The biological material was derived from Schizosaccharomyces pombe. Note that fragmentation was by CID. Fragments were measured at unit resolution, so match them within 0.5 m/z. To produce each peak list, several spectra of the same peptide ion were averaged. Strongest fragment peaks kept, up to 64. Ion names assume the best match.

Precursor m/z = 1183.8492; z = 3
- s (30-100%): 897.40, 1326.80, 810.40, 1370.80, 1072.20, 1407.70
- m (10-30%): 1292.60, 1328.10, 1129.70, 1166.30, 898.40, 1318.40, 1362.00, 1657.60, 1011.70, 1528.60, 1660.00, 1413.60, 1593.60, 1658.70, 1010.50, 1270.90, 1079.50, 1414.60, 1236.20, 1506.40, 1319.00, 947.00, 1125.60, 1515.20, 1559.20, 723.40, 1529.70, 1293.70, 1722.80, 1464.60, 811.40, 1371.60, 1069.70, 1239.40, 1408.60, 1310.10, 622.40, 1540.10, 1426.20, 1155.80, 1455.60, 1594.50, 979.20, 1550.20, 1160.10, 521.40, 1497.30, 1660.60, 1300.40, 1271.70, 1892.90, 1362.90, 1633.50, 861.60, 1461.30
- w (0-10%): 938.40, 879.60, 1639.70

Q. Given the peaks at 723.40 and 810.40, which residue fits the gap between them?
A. Peak-to-peak difference 87.00; matches serine (S), residue mass 87.03.

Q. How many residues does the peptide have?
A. 35 residues.

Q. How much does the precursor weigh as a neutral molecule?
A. 3548.526 Da, where the mass equals 3 times (m/z − 1.00728).

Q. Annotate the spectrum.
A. y6 = 622.40, y7 +T = 723.40, y8 +S = 810.40, y9 +S = 897.40, y10 +I = 1010.50, y11 +D = 1125.60, y12 +N = 1239.40, y14 +SS = 1413.60, y15 +D = 1528.60, y16 +E = 1657.60, y19++ +EGI = 979.20, y21++ +GE = 1072.20, y22++ +D = 1129.70, y24++ +NV = 1236.20, y25++ +E = 1300.40, y28++ +AHL = 1461.30, y30++ +SA = 1540.10, y32++ +GE = 1633.50, b11 = 1079.50, b13 +NV = 1292.60, b14 +D = 1407.70, b17 +GEE = 1722.80, b19 +GI = 1892.90, b19++ = 947.00, b20++ +E = 1011.70, b27++ = 1370.80, b30++ +STT = 1515.20, b33++ +SSD = 1660.00, y16-H2O = 1639.70, b29-H2O++ = 1455.60, b26++ or y13 = 1326.80, b15 or b29++ = 1464.60, y8 13C = 811.40, y9 13C = 898.40, b13 13C = 1293.70, b14 13C = 1408.60, y14 13C = 1414.60, y15 13C = 1529.70, y16 13C = 1658.70

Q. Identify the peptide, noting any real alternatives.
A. GVQGESAAHLENVDGEEGIEDSSNDISSTTSSDGR (99%)